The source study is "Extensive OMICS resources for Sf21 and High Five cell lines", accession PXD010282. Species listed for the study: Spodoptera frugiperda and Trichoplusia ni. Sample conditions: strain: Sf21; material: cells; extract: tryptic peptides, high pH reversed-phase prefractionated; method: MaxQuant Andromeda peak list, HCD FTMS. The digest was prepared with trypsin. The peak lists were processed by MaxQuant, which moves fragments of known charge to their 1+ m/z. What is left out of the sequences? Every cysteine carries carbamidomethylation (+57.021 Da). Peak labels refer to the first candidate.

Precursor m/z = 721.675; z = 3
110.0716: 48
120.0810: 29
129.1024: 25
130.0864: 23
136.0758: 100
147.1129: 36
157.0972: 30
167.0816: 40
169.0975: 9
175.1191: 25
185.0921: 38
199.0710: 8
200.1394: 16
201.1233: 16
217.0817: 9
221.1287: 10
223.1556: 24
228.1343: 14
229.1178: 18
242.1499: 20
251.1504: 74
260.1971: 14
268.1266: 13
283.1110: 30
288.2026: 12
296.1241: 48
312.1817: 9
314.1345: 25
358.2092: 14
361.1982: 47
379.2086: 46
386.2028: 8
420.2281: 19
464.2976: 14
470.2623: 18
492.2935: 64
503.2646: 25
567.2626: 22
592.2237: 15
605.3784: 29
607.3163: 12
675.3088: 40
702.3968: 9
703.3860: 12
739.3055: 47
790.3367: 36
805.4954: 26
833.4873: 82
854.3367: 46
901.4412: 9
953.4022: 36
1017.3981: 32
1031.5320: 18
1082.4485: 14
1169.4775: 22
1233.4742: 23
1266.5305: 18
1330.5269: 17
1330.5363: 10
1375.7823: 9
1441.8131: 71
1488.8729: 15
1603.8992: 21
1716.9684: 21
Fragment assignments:
m/z 110.0716: imm(H)
m/z 129.1024: y1-18
m/z 130.0864: y1-17
m/z 136.0758: imm(Y)
m/z 147.1129: y1
m/z 157.0972: int. PS-28
m/z 167.0816: int. PS-18
m/z 185.0921: int. PS
m/z 199.0710: int. SE-18
m/z 201.1233: int. LD-28
m/z 217.0817: int. SE
m/z 223.1556: a2
m/z 229.1178: int. LD
m/z 242.1499: int. LQ
m/z 251.1504: b2
m/z 260.1971: y2
m/z 296.1241: int. PSE-18
m/z 314.1345: int. PSE
m/z 361.1982: b3-18
m/z 379.2086: b3
m/z 420.2281: y3
m/z 464.2976: a4
m/z 470.2623: int. QILD
m/z 492.2935: b4
m/z 503.2646: y4-64
m/z 567.2626: y4
m/z 592.2237: int. PSEYD
m/z 605.3784: b5
m/z 675.3088: y6-64
m/z 702.3968: b6-18
m/z 739.3055: y6
m/z 790.3367: y7-64
m/z 805.4954: a7
m/z 833.4873: b7
m/z 854.3367: y7
m/z 953.4022: y8-64
m/z 1017.3981: y8
m/z 1082.4485: y9-64
m/z 1169.4775: y10-64
m/z 1233.4742: y10
m/z 1266.5305: y11-64
m/z 1330.5269: y11
Ranked matches:
1. HLQILDIPSEYDGDM(+15.99)CLK 99%
Calculated monoisotopic mass: 2162.0024 Da
Matched intensity: 78%